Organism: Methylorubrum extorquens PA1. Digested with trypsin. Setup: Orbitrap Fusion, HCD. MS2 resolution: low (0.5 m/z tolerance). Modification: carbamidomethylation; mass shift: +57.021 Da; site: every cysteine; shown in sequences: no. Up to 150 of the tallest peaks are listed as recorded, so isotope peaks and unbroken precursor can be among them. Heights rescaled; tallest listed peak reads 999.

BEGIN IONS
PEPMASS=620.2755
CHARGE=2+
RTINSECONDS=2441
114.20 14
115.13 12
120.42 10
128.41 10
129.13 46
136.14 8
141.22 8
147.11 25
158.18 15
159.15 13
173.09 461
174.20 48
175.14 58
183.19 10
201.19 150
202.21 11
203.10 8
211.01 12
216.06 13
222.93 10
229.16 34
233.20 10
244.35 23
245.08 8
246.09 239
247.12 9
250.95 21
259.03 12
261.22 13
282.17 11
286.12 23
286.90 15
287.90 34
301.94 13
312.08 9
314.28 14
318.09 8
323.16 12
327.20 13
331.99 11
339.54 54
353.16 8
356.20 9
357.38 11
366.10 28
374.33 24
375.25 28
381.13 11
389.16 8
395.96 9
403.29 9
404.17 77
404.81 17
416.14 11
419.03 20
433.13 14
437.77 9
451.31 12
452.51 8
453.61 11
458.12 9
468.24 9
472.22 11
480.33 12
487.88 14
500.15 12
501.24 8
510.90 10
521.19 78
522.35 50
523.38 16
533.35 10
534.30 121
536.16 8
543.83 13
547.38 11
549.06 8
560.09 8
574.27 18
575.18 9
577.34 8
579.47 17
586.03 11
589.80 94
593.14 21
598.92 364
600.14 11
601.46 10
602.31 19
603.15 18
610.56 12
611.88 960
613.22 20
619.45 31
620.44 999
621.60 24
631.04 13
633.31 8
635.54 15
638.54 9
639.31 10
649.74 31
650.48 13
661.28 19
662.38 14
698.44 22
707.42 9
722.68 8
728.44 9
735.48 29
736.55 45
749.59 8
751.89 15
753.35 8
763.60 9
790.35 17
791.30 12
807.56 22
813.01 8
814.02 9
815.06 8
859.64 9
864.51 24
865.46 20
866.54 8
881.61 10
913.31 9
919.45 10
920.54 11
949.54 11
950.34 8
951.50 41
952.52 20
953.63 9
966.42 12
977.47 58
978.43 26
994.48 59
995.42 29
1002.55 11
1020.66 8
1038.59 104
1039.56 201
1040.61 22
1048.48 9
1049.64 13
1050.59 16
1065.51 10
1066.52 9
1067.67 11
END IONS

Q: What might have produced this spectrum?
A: {"(+43.01)-EMEERFEAR": "90%"}

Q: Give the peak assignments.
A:
- b(1), 173.09
- y(1), 175.14
- y(2)-NH3, 229.16
- y(2), 246.09
- b(2)-H2O, 286.12
- y(3), 375.25
- y(6)++, 404.17
- y(8)++ or a(4), 534.30
- y(5)-NH3, 661.28
- y(6), 807.56
- b(7)-NH3, 977.47
- b(7)-NH3 13C, 978.43
- b(7), 994.48
- b(7) 13C, 995.42

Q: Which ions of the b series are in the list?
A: b1 and b7.

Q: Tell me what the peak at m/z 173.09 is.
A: Identity of m/z 173.09: b(1) - the first residue (E), charge 1+.